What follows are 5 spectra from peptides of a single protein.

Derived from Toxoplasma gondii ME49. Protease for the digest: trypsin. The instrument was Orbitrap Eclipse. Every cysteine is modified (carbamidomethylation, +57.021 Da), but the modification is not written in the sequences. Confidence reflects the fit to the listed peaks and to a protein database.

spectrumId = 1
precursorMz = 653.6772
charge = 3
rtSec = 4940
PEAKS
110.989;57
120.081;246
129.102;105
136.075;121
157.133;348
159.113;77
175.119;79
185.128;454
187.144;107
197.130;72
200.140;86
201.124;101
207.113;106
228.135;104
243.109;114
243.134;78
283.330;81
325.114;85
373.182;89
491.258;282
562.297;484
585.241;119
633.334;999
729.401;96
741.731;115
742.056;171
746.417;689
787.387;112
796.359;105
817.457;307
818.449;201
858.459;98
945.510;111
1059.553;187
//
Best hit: ALLSGDETLNQALAATQSR
Confidence in the match: confident
Ion assignments: a2 = 157.133, y1 = 175.119, b2 = 185.128, internal-LN-CO = 200.140, internal-LS = 201.124, internal-LN = 228.135, internal-NQ = 243.109, y3-NH3 = 373.182, y4 = 491.258, y5 = 562.297, y6 = 633.334, y7-NH3 = 729.401, y7 = 746.417, b8 = 787.387, y8 = 817.457, y9 = 945.510, y10 = 1059.553

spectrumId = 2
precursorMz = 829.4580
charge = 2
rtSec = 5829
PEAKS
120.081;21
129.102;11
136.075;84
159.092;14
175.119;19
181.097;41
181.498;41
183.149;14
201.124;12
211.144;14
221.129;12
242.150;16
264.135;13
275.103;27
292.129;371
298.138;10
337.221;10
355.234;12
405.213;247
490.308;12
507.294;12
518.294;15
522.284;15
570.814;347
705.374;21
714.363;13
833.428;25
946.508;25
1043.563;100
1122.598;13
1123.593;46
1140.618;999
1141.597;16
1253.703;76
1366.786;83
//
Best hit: YQLLPPLQALCVSR
Confidence in the match: confident
Ion assignments: immonium Y = 136.075, y1 = 175.119, internal-LP-CO = 183.149, internal-LP = 211.144, internal-QL = 242.150, a2 = 264.135, b2-NH3 = 275.103, b2 = 292.129, internal-QLL = 355.234, b3 = 405.213, internal-PPLQA = 507.294, b4 = 518.294, y9++ = 522.284, y10++ = 570.814, y6 = 705.374, y7 = 833.428, y8 = 946.508, y9 = 1043.563, y10-H2O = 1122.598, y10-NH3 = 1123.593, y10 = 1140.618, y11 = 1253.703, y12 = 1366.786

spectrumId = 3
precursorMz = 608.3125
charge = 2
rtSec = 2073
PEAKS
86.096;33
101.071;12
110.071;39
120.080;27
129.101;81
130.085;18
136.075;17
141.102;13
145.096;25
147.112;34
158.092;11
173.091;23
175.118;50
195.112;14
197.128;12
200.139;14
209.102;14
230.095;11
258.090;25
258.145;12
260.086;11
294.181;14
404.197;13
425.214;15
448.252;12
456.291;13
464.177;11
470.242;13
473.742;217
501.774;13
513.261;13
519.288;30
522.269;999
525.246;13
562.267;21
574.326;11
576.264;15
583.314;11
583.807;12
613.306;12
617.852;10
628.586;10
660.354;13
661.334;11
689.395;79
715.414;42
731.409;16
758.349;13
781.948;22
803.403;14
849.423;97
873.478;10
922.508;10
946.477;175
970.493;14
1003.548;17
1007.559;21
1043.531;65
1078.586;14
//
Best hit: TAPPCGLASVSR
Confidence in the match: confident
Ion assignments: immonium L/I = 86.096, a2 = 145.096, y1-NH3 = 158.092, b2 = 173.091, y1 = 175.118, internal-PP = 195.112, internal-PC-CO = 230.095, internal-PC = 258.090, internal-ASV = 258.145, y8++ = 425.214, y4 = 448.252, y9++ = 473.742, y10-H2O++ = 513.261, y5 = 519.288, y10++ = 522.269, internal-PPCGL = 525.246, y7 = 689.395, y8 = 849.423, y9 = 946.477, y10 = 1043.531

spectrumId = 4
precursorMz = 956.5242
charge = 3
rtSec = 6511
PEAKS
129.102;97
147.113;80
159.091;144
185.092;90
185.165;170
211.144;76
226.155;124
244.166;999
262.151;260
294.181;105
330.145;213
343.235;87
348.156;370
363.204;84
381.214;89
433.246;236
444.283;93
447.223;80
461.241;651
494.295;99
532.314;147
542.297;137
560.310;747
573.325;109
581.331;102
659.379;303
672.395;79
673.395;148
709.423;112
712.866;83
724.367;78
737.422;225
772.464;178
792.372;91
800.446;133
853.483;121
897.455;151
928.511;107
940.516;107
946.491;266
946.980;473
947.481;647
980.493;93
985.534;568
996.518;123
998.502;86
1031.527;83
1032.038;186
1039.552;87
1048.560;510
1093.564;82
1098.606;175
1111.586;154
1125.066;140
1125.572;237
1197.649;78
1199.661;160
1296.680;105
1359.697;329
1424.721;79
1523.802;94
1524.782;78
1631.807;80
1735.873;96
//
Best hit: VIPSYIVPPVSLSGVCTLGQQVETVPK
Confidence in the match: confident
Ion assignments: y1-H2O = 129.102, y1 = 147.113, a2 = 185.165, y2-H2O = 226.155, y2 = 244.166, internal-VPP = 294.181, internal-PSY-H2O = 330.145, y3 = 343.235, internal-PSY = 348.156, internal-PPVS = 381.214, y4 = 444.283, internal-IPSY = 461.241, internal-PPVSL = 494.295, a5 = 532.314, b5-H2O = 542.297, b5 = 560.310, y5 = 573.325, internal-PPVSLS = 581.331, y6 = 672.395, b6 = 673.395, b7 = 772.464, y8 = 928.511, y9 = 985.534, y20-H2O++ = 1039.552, y20++ = 1048.560, y11 = 1199.661, y12 = 1359.697

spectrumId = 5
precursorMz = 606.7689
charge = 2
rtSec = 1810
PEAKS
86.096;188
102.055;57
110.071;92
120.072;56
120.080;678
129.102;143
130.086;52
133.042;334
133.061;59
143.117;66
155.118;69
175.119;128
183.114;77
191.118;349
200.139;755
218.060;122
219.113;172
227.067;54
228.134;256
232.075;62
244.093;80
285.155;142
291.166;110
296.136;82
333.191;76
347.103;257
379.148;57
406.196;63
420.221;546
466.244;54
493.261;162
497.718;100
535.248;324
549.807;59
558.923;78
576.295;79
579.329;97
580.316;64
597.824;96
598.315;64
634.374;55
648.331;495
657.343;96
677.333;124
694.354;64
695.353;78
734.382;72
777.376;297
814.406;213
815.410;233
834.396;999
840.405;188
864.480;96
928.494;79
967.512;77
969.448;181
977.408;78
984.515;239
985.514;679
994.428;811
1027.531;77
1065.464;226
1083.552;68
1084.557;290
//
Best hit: FACGELDSGTR
Confidence in the match: confident
Ion assignments: immonium L/I = 86.096, immonium E = 102.055, immonium F = 120.080, immonium C(cam) = 133.042, y1 = 175.119, a2 = 191.118, internal-CG = 218.060, b2 = 219.113, internal-AC = 232.075, y3 = 333.191, internal-CGE = 347.103, b3 = 379.148, y4 = 420.221, y9++ = 497.718, y5 = 535.248, y6 = 648.331, y7 = 777.376, y8 = 834.396, y9-NH3 = 977.408, y9 = 994.428, y10 = 1065.464

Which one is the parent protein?
Uncharacterized protein (TGME49_286230, S8GGR3).